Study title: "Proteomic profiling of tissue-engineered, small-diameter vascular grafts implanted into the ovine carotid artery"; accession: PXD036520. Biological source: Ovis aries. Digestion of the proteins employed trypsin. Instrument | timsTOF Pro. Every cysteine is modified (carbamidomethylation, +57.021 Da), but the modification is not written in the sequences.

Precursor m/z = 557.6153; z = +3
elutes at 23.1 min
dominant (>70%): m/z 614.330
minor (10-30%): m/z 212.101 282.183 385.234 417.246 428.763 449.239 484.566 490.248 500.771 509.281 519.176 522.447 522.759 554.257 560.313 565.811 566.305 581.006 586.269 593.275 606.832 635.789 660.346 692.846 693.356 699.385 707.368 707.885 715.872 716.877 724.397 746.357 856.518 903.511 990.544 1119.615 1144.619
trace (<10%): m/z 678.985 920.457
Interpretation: EQWPNCPTIKEIR (probable)
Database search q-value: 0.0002 | Observed mass: 1669.824 Da
Ion assignments:
y3 +EIR	417.25
y7	856.52
y7++	428.76
y9++ +NC	565.81
y10++ +P	614.33
y11++ +W	707.37